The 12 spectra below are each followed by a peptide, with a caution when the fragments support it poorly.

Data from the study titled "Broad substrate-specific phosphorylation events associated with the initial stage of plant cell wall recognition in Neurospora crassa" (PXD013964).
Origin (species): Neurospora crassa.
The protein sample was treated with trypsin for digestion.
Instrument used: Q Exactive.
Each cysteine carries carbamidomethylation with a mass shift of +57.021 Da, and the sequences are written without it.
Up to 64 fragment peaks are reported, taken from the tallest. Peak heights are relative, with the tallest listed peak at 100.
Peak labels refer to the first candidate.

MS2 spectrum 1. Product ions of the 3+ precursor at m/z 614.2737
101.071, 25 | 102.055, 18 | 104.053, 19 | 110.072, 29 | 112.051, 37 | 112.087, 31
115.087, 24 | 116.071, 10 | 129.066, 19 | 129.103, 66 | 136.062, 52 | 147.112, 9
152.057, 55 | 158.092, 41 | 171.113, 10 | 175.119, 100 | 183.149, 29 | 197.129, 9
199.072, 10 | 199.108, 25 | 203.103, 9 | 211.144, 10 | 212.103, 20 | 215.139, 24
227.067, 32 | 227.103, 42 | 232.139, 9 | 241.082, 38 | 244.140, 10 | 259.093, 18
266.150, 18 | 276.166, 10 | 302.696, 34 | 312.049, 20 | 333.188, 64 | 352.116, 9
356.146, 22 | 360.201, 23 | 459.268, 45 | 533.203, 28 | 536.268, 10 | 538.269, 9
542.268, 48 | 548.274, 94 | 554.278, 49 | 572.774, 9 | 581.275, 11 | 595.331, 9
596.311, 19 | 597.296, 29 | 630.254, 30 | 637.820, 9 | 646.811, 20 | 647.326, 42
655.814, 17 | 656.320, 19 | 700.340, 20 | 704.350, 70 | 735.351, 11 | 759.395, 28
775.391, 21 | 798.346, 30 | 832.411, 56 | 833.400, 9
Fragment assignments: imm. M at 104.053, imm. R-NH3 at 112.087, y1-NH3 at 158.092, y1 at 175.119, int(PPA) at 266.150, y3 at 360.201, y4 at 459.268, b5-H3PO4 at 533.203, b6-H3PO4 at 630.254, y6 at 647.326, y7 at 704.350, y8 at 775.391, b8-H3PO4 at 798.346, y9 at 832.411
Call: SM[+15.9949]TNT[+79.9663]PPALGAGGMVNAR
Match confidence: low, 60%
Competing matches: S[+79.9663]M[+15.9949]TNTPPALGAGGMVNAR - very low, 35%
The fragments leave the site open.
Protein's organism: Neurospora crassa | Observed mass: 1839.799 Da

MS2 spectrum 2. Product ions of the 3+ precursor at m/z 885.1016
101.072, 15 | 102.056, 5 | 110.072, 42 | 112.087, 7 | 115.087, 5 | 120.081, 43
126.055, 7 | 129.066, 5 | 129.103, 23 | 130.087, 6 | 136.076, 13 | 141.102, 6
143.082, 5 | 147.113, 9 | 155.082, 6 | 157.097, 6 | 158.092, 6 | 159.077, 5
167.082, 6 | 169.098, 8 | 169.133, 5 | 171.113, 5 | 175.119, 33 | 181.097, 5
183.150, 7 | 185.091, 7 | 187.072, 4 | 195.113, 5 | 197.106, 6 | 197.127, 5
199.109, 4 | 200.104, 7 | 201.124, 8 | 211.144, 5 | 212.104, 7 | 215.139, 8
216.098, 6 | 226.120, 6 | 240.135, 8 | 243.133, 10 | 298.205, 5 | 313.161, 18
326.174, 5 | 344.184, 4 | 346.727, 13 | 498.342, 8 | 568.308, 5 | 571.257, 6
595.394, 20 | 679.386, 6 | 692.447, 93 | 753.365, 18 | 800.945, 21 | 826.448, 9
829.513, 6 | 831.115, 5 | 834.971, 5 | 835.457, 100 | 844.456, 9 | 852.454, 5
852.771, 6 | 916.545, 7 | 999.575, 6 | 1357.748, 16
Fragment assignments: imm. Q at 101.072, imm. H at 110.072, imm. R-NH3 at 112.087, y1-NH3 at 158.092, a2 at 159.077, y1 at 175.119, b2 at 187.072, y5++ at 298.205, y6++ at 346.727, y4 at 498.342, b6 at 571.257, y5 at 595.394, y6 at 692.447, b8-H3PO4 at 753.365, y7 at 829.513, y15-H2O++ at 844.456, prec-H3PO4+++ at 852.454, y8 at 916.545, y9-CH4SO at 999.575
Call: DANGGRIS[+79.9663]PTLAQQTM[+15.9949]SHPPPLLR
Match confidence: moderate, 65%
Competing matches: DANGGRISPT[+79.9663]LAQQTM[+15.9949]SHPPPLLR - very low, 20%; DANGGRISPTLAQQT[+79.9663]M[+15.9949]SHPPPLLR - very low, 5%
The fragments leave the site open.
Protein's organism: Neurospora crassa | Observed mass: 2652.283 Da

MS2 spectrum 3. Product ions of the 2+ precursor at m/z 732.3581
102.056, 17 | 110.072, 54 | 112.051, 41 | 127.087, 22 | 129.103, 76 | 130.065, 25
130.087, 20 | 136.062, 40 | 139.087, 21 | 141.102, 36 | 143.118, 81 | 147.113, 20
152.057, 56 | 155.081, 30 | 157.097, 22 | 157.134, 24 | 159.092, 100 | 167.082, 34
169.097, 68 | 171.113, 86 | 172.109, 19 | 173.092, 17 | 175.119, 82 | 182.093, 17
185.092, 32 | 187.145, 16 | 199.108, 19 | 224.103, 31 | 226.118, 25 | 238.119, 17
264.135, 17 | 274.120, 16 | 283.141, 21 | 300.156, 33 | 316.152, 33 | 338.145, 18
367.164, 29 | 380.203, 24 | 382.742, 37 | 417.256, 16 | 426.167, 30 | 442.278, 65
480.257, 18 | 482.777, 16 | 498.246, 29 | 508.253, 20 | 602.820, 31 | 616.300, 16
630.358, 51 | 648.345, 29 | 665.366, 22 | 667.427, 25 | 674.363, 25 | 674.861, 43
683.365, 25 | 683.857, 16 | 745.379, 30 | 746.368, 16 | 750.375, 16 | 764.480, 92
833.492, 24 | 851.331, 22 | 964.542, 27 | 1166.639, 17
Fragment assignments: a2 at 172.109, y1 at 175.119, b2-H2O at 182.093, b3-H2O at 283.141, y7++ at 382.742, y8-H3PO4++ at 417.256, y4 at 442.278, y9-H3PO4++ at 482.777, y6 at 667.427, prec-H3PO4++ at 683.365, y7 at 764.480, y9-H3PO4 at 964.542, y11-H3PO4 at 1166.639
Call: QATTMS[+79.9663]PPKPAVR
Match confidence: very high, 99%
Modified residues: phosphorylation on S6 | Bond coverage: 4 of 12 | Protein's organism: Neurospora crassa | Observed mass: 1462.702 Da | Order not fixed by the main ion series: Q1-S6, P8-K9, P10-V12

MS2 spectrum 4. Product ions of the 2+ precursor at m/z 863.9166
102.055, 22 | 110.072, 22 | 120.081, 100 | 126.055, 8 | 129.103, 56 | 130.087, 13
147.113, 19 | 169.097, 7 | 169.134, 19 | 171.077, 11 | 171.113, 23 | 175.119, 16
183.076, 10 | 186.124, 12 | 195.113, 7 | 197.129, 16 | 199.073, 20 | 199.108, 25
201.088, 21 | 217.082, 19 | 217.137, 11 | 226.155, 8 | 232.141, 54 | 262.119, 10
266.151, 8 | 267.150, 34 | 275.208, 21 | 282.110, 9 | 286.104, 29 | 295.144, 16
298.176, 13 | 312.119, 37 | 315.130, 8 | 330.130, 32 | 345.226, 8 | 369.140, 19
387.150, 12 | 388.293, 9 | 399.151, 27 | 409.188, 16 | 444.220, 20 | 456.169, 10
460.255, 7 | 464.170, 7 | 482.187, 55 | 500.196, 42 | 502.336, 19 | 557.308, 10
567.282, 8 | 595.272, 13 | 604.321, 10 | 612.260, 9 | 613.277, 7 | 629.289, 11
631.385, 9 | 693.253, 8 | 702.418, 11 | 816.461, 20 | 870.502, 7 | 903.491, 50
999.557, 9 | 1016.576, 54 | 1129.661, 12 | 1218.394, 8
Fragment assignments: imm. E at 102.055, y1-H2O at 129.103, y1-NH3 at 130.087, y1 at 147.113, b2-H2O at 183.076, b2 at 201.088, y2 at 275.208, b3-H2O at 312.119, int(NAE) at 315.130, b3 at 330.130, y3 at 388.293, b4-H3PO4 at 399.151, b5-H3PO4 at 500.196, y4 at 502.336, y5 at 631.385, b6-H2O at 693.253, y6 at 702.418, y7 at 816.461, y8 at 903.491, y9-NH3 at 999.557, y9 at 1016.576, y10 at 1129.661
Call: [+42.0106]-ASES[+79.9663]TILSNAENLKK
Match confidence: high, 90%
Competing matches: [+42.0106]-ASEST[+79.9663]ILSNAENLKK - very low, 5%
The fragments leave the site open.
Modified residues: acetylation on the N-terminus and phosphorylation on S4 | Bond coverage: 12 of 14 | Protein's organism: Neurospora crassa | Observed mass: 1725.819 Da | Order not fixed by the main ion series: A1-S2, S4-T5

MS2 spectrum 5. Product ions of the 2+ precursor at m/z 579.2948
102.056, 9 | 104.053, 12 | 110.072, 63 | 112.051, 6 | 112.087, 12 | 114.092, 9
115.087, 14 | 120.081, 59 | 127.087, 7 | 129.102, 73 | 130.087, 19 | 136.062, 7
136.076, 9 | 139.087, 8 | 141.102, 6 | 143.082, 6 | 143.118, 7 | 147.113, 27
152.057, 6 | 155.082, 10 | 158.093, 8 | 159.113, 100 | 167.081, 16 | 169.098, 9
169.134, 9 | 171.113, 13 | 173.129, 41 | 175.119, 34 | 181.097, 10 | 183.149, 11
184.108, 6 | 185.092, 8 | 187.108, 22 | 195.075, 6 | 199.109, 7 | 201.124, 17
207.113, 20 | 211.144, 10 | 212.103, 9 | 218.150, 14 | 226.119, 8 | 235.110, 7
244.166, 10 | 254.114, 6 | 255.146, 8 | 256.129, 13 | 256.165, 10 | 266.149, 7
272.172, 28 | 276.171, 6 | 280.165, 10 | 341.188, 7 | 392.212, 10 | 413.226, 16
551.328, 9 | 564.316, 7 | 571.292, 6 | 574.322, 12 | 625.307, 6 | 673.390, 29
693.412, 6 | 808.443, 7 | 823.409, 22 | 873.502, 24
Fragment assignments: y1-H2O at 129.102, y1-NH3 at 130.087, y1 at 147.113, a2 at 159.113, b2-H2O at 169.098, b2 at 187.108, b3-H2O at 256.129, y4 at 392.212, y6-H3PO4 at 574.322, y7-H3PO4 at 673.390, b8 at 823.409, y9-H3PO4 at 873.502
Call: SVSIVS[+79.9663]LGSTK
Match confidence: high, 95%
Modified residues: phosphorylation on S6 | Bond coverage: 4 of 10 | Protein's organism: Neurospora crassa | Observed mass: 1156.575 Da | Order not fixed by the main ion series: S1-V2, S3-L7, S9-T10

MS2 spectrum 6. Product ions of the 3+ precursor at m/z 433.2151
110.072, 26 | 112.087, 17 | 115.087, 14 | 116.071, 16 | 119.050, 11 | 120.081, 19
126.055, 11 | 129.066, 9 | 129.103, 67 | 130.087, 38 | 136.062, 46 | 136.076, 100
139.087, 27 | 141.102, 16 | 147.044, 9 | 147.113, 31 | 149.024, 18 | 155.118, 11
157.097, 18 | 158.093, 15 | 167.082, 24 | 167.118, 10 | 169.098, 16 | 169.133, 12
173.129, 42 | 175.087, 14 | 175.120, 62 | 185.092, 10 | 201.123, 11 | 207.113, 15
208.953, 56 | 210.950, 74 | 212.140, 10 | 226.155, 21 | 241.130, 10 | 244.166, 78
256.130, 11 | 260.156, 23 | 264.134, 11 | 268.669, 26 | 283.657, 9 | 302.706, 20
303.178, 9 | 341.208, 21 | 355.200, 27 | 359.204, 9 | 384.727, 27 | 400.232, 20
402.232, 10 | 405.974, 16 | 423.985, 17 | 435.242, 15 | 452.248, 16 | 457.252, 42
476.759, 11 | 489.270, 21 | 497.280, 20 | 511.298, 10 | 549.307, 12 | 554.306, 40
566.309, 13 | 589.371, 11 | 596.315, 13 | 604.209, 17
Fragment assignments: imm. R-NH3 at 112.087, y1-NH3 at 158.093, b2-H3PO4 at 169.098, y1 at 175.120, b3-H3PO4 at 256.130, y2 at 303.178, b4-H3PO4 at 355.200, b5-H3PO4 at 452.248, y4 at 457.252, b6-H3PO4 at 549.307, y5 at 554.306
Call: VS[+79.9663]SVPPPPPGQR
Match confidence: moderate, 65%
Competing matches: VSS[+79.9663]VPPPPPGQR - very low, 30%
The fragments leave the site open.
Protein's organism: Neurospora crassa | Observed mass: 1296.623 Da

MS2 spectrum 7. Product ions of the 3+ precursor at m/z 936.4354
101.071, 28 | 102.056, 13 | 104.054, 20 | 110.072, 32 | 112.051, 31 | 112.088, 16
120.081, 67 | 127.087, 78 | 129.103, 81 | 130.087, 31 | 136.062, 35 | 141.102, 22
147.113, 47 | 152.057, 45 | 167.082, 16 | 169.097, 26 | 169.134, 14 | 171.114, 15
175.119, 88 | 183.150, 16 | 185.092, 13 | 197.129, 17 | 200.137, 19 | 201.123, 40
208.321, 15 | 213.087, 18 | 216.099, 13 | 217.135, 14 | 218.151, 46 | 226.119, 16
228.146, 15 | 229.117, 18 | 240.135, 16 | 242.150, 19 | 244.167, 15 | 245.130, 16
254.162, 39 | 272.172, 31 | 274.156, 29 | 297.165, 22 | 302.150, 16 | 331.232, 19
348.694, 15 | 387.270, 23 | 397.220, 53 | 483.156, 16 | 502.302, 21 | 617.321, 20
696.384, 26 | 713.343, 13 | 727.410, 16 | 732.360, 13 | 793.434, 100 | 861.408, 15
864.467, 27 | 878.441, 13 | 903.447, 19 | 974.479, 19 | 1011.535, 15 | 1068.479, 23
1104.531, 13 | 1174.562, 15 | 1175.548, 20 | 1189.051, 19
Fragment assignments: imm. Q at 101.071, imm. H at 110.072, imm. R-NH3 at 112.088, imm. F at 120.081, y1 at 175.119, b2 at 254.162, y6++ at 348.694, y7++ at 397.220, y6 at 696.384, b7 at 727.410, y7 at 793.434, y8 at 864.467, y9 at 1011.535, b10 at 1068.479
Call: RPSIATTS[+79.9663]SSQNLDNGSFAPPSSIHR
Match confidence: very low, 35%
Competing matches: RPSIATTSSS[+79.9663]QNLDNGSFAPPSSIHR - very low, 15%; RPSIATTSS[+79.9663]SQNLDNGSFAPPSSIHR - very low, 15%; RPS[+79.9663]IATTSSSQNLDNGSFAPPSSIHR - very low, 10%
The fragments leave the site open.
Observed mass: 2806.284 Da

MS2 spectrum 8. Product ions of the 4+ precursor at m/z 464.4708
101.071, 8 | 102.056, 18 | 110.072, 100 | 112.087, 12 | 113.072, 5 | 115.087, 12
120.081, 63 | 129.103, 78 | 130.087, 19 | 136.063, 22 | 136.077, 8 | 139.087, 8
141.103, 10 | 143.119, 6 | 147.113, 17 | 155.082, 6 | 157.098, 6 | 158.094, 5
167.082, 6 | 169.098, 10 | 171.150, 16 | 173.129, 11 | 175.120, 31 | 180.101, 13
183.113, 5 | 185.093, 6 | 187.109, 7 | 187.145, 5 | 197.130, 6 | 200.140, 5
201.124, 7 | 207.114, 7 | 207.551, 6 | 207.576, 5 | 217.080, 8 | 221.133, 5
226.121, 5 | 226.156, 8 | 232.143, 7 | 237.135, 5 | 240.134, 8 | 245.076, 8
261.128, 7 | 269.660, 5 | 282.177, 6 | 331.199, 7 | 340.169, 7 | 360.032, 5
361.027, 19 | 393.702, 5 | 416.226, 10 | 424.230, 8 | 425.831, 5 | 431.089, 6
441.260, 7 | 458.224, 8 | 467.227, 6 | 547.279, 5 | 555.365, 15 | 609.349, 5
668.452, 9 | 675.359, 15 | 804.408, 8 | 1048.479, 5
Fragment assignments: a2 at 101.071, imm. E at 102.056, imm. F at 120.081, y1-H2O at 129.103, y1-NH3 at 130.087, y1 at 147.113, y2-H2O at 200.140, y2-NH3 at 201.124, b11 at 1048.479
Call: AGNGFAQSVTDSEKMNAK
Match confidence: low, 60%
Observed mass: 1853.854 Da

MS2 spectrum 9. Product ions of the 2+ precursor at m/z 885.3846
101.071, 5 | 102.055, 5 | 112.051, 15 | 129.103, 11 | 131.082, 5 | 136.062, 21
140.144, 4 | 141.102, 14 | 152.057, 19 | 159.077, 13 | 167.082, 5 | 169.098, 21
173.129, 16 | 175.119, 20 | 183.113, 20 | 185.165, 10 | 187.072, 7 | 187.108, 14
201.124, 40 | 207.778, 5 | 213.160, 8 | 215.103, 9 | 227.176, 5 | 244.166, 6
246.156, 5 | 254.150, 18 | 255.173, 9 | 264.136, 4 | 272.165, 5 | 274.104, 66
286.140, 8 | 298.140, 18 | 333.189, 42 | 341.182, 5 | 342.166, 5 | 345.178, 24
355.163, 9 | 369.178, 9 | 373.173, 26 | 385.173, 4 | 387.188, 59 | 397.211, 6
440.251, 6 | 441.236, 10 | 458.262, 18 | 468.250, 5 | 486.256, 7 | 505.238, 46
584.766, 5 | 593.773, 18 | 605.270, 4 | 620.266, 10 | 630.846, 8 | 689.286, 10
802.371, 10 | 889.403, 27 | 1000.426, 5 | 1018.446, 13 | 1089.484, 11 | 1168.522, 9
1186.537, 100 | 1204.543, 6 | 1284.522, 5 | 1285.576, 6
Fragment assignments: imm. E at 102.055, int(SA-CO) at 131.082, int(PA-CO) at 141.102, int(SA) at 159.077, int(PA) at 169.098, a2 at 173.129, y1 at 175.119, b2-H2O at 183.113, int(AD) at 187.072, int(DV-CO) at 187.108, b2 at 201.124, int(DV) at 215.103, a3 at 244.166, y2 at 246.156, b3-H2O at 254.150, b3 at 272.165, int(SAD) at 274.104, int(ADV) at 286.140, int(PAE) at 298.140, y3 at 333.189, b4-H2O at 369.178, int(SADV) at 373.173, int(PAES) at 385.173, b4 at 387.188, int(VPAE) at 397.211, a5 at 458.262, b5-H2O at 468.250, b5 at 486.256, y5 at 505.238, y12-H3PO4++ at 593.773, y6 at 620.266, y7-H3PO4 at 689.286, y8-H3PO4 at 802.371, y9-H3PO4 at 889.403, y10-H3PO4 at 1018.446, y11-H3PO4 at 1089.484, y12-H3PO4 at 1186.537, y12 at 1284.522
Call: LSADVPAESLS[+79.9663]DGDSAR
Match confidence: high, 95%
Competing matches: LSADVPAES[+79.9663]LSDGDSAR - very low, 5%
The fragments leave the site open.
Modified residues: phosphorylation on S11 | Bond coverage: 9 of 16 | Protein's organism: Neurospora crassa | Observed mass: 1768.755 Da | Order not fixed by the main ion series: L1-S2, P6-S11, G13-D14

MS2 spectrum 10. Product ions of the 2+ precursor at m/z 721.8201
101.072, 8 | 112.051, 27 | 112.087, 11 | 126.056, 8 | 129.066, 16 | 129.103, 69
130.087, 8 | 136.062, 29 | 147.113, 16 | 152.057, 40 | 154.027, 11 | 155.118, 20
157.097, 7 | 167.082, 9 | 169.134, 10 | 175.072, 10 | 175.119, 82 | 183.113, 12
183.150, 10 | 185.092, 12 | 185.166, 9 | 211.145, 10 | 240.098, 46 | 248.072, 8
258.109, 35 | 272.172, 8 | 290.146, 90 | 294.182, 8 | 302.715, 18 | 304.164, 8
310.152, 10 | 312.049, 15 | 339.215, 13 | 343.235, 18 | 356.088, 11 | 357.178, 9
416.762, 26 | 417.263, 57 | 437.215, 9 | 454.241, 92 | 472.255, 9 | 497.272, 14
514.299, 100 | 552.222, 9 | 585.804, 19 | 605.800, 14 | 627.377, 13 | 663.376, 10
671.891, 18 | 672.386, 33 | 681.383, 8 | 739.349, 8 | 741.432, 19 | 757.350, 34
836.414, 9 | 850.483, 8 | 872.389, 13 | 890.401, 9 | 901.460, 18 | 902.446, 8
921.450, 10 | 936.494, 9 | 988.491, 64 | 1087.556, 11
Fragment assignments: imm. R-NH3 at 112.087, b2 at 175.072, y1 at 175.119, b3-H3PO4 at 258.109, y2 at 304.164, b3 at 356.088, b4-H3PO4 at 357.178, y4-NH3 at 497.272, y4 at 514.299, y10-H3PO4++ at 585.804, y5 at 627.377, y6 at 741.432, y7 at 901.460, y8 at 988.491, y9 at 1087.556
Call: SST[+79.9663]VSCNIPIER
Match confidence: high, 90%
Modified residues: phosphorylation on T3 | Bond coverage: 9 of 11 | Protein's organism: Neurospora crassa | Observed mass: 1441.626 Da | Order not fixed by the main ion series: P9-I10

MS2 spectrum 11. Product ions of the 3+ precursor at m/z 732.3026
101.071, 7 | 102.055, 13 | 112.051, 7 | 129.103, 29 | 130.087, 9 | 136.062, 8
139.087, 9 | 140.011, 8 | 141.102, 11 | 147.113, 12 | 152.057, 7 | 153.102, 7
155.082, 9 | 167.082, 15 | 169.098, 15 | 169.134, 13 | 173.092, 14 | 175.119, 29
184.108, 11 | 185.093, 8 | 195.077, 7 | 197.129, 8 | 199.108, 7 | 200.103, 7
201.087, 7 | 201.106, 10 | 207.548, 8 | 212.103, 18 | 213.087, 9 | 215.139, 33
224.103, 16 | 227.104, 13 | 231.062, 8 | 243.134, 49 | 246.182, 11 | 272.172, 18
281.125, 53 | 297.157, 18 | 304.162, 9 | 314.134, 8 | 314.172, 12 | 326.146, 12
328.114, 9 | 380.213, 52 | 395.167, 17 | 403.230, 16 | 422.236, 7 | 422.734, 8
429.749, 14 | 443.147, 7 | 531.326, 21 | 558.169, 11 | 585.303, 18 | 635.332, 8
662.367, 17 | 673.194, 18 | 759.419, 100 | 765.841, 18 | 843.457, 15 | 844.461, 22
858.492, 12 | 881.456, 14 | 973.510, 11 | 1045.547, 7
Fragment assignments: imm. E at 102.055, b2-H2O at 155.082, b2 at 173.092, y1 at 175.119, y2 at 304.162, int(PNN) at 326.146, int(PDD) at 328.114, y6++ at 380.213, y3 at 403.230, y7++ at 429.749, y4 at 531.326, int(PDDDD) at 558.169, int(PMKVE) at 585.303, y5 at 662.367, int(PDDDDD) at 673.194, y6 at 759.419, y13++ at 765.841, y7 at 858.492, y8 at 973.510
Call: ATS[+79.9663]PNNPDDDDDVPMKVER
Match confidence: high, 95%
Modified residues: phosphorylation on S3 | Bond coverage: 10 of 18 | Protein's organism: Neurospora crassa | Observed mass: 2193.886 Da | Order not fixed by the main ion series: A1-T2, S3-N6, P7-D11

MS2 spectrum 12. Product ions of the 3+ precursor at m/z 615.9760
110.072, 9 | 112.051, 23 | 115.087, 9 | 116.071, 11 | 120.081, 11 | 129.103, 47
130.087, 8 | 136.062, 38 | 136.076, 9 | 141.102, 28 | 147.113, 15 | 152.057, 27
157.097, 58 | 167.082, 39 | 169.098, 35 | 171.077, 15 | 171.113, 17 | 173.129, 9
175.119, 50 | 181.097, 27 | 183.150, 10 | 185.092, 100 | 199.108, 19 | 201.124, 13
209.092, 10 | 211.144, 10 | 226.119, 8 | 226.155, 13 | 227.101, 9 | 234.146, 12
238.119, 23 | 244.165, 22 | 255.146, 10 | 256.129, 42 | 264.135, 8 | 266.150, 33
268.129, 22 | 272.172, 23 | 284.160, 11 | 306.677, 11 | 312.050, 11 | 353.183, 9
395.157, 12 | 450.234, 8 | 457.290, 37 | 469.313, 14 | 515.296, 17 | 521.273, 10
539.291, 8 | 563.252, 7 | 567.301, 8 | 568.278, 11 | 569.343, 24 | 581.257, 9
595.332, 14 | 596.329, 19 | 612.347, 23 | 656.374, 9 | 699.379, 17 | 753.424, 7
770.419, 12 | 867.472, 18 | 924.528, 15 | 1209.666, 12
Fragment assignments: a2 at 157.097, b2-H2O at 167.082, y1 at 175.119, b2 at 185.092, b3-H2O at 238.119, b3 at 256.129, int(PAP) at 266.150, int(PSV) at 284.160, b4 at 353.183, y4 at 457.290, b6-H2O at 521.273, b6 at 539.291, y9-H3PO4 at 924.528, y12-H3PO4 at 1209.666
Call: SPAPSVPTSPTLSS[+79.9663]PGKR
Match confidence: low, 50%
Competing matches: SPAPSVPTSPTLS[+79.9663]SPGKR - very low, 15%; SPAPSVPTS[+79.9663]PTLSSPGKR - very low, 5%; SPAPSVPTSPT[+79.9663]LSSPGKR - very low, 5%
The fragments leave the site open.
Protein's organism: Neurospora crassa | Observed mass: 1844.906 Da